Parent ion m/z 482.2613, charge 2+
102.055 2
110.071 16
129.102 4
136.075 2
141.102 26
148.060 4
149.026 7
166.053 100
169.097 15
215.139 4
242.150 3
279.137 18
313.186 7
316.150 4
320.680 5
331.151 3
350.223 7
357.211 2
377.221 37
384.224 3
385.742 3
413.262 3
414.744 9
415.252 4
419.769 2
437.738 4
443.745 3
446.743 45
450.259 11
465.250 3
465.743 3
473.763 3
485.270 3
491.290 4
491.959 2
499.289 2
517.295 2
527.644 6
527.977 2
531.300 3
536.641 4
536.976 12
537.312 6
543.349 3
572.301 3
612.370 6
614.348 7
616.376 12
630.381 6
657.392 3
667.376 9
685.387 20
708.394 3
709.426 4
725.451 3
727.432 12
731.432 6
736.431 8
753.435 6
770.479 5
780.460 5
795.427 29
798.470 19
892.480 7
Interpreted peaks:
y1-CH4SO 102.06
a2 141.10
y1 166.05
b2 169.10
y2-CH4SO 215.14
y2 279.14
internal PSK 313.19
b4 384.22
y8-CH4SO²⁺ 414.74
y4-CH4SO 415.25
y8-H2O²⁺ 437.74
y8²⁺ 446.74
precursor-CH4SO²⁺ 450.26
b5 485.27
b6 572.30
internal PSKTSL 614.35
a7 657.39
b7-H2O 667.38
b7 685.39
y6 708.39
y7-CH4SO 731.43
a8 770.48
b8-H2O 780.46
y7 795.43
b8 798.47
y8 892.48
What it could be: {"APSKTSLIM[Oxidation]": "99%"}
Calculated mass: 962.5107 Da | Share of listed intensity explained: 63% | Backbone bonds with an ion: 8 of 8 | From protein: Forkhead box protein P1 (FOXP1, Q9H334) | Position in protein: 263-271 | Residues the ladder does not order: none

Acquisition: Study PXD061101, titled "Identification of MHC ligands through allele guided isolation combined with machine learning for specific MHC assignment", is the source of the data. The sample was taken from Homo sapiens. The study tests how the acetonitrile concentration used to elute MHC class I ligands from C18 cartridges changes which ligands are recovered, including modified peptides and allele-specific ligands. Immunoprecipitated MHC eluates from one cell line lysate were split and eluted with 5%, 20%, 35%, 50% acetonitrile or a sequential mix. The data also support a new MHC class I ligand prediction algorithm. Conditions of this sample: strain: LP-1; material: cell line MHC class I immunopeptides; extract: 50% acetonitrile C18 elution. The peptides under study were measured in the absence of a protease digestion step. Recorded with HCD fragmentation (instrument: Q Exactive).